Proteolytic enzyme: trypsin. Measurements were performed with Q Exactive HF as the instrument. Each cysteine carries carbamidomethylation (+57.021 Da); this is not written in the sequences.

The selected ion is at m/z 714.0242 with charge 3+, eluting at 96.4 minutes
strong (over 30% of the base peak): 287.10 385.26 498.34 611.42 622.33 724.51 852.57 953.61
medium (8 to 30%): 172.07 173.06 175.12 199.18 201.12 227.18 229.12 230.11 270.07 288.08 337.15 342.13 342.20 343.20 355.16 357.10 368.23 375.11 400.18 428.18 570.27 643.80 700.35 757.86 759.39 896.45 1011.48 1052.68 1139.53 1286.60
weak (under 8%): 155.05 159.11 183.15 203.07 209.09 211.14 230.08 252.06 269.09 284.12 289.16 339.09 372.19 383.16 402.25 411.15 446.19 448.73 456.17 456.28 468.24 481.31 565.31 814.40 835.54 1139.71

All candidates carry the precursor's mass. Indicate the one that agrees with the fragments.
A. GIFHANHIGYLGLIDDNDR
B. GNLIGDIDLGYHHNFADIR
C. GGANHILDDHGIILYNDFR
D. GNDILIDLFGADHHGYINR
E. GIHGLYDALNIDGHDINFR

Answer: D

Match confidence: very strong
Assigned peaks: 155.05 b2-NH3, 172.07 b2, 175.12 y1, 269.09 b3-H2O, 270.07 b3-NH3, 287.10 b3, 289.16 y2, 342.20 int DIL, 372.19 a4, 383.16 b4-NH3, 400.18 b4, 402.25 y3, 448.73 y7 2+, 565.31 y4, 570.27 y10 2+, 622.33 y5, 643.80 y11 2+, 700.35 y12 2+, 757.86 y13 2+, 759.39 y6, 814.40 y14 2+, 896.45 y7, 1011.48 y8, 1139.53 y10, 1286.60 y11
Likely co-fragmented peptide: GDDSVTQLILPIR [z=2] - 173.06 b2, 288.08 b3, 375.11 b4, 385.26 y3, 498.34 y4, 611.42 y5, 724.51 y6, 852.57 y7, 953.61 y8, 1052.68 y9, 1139.71 y10